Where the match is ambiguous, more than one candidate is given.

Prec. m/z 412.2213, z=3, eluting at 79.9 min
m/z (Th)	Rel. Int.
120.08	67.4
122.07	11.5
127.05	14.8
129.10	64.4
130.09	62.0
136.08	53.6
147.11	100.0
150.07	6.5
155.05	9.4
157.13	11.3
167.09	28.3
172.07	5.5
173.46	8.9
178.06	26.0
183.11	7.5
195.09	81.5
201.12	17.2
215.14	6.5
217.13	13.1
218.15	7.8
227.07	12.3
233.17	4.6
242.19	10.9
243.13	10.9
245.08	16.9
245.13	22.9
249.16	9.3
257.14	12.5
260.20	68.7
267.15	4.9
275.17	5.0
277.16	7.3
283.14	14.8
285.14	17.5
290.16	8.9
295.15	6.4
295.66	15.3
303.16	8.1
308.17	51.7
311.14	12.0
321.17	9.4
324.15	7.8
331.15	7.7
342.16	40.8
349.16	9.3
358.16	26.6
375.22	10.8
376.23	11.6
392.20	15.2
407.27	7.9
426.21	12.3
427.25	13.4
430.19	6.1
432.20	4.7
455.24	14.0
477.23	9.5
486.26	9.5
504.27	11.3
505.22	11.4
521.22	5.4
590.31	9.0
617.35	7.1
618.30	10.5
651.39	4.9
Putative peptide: LGHFYLEDIK (99%)
PTMs: none | Calculated monoisotopic mass: 1233.6394 Da | Precursor error: +2.2 ppm | Cleavages seen: 7 of 9 | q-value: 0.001 | Protein match: Putative HPr kinase/phosphorylase (hprK, Q8R5N8) | Organism: Fusobacterium nucleatum
Ions assigned: 120.08 -> imm(F), 129.10 -> y1-H2O, 130.09 -> y1-NH3, 136.08 -> imm(Y), 147.11 -> y1, 242.19 -> y2-H2O, 260.20 -> y2, 290.16 -> b3-H2O, 308.17 -> b3, 342.16 -> internal GHF, 358.16 -> internal LED, 375.22 -> y3, 427.25 -> a4, 455.24 -> b4, 486.26 -> y4-H2O, 504.27 -> y4, 505.22 -> internal GHFY, 521.22 -> internal YLED, 590.31 -> a5, 617.35 -> y5, 618.30 -> b5

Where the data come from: Sample organism: Fusobacterium nucleatum subsp. nucleatum ATCC 23726. Experimental condition: strain: ATCC 23726; material: cells; genome: NZ_CP028109.1. Peptides were produced with trypsin as the protease. Run on Orbitrap Fusion, fragmented with HCD.